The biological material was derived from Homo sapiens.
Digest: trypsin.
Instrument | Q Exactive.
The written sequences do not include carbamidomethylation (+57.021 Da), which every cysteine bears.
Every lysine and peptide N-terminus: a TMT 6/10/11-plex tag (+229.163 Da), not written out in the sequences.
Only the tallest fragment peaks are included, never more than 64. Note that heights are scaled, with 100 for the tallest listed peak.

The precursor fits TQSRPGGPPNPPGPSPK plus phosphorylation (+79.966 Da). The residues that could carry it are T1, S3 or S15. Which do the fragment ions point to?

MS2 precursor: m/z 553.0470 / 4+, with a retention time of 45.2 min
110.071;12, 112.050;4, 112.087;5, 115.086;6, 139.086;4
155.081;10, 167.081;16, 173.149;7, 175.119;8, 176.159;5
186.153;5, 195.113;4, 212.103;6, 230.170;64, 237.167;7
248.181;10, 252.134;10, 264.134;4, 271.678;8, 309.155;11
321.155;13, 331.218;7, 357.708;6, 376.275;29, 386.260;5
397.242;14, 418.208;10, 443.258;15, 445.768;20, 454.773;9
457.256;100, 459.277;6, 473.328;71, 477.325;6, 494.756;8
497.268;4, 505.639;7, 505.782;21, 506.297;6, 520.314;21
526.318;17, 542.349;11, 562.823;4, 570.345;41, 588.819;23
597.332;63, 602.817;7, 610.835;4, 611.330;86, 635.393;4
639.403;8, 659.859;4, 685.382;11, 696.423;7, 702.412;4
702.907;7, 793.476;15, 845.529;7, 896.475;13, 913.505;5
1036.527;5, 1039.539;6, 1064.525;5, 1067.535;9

The ions b7++ at 457.256, b8++ at 505.782 and b10++ at 611.330 fit S15 and not S3. A modification at S15 accounts for b7++ at 457.256, b8++ at 505.782 and b10++ at 611.330, whereas one at T1 does not. The modification resides on S15; written in full, TQSRPGGPPNPPGPS[Phospho]PK.

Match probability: 0.90
Marked peaks: [(112.09, "imm R-NH3"), (155.08, "internal PG"), (195.11, "internal PP"), (212.10, "internal PN"), (230.17, "whole tag"), (237.17, "y2++"), (252.13, "internal GPP"), (271.68, "y3-H3PO4++"), (309.16, "internal PPN"), (331.22, "b1"), (376.28, "y1"), (397.24, "y6-H3PO4++"), (445.77, "y7-H3PO4++"), (457.26, "b7++"), (459.28, "b2"), (473.33, "y2"), (494.76, "y7++"), (497.27, "b8-NH3++"), (505.78, "b8++"), (542.35, "y3-H3PO4"), (602.82, "b10-NH3++"), (611.33, "b10++"), (639.40, "y4-H3PO4"), (659.86, "b11++"), (685.38, "b4-NH3"), (696.42, "y5-H3PO4"), (702.41, "b4"), (793.48, "y6-H3PO4"), (896.48, "b7-NH3"), (913.51, "b7")]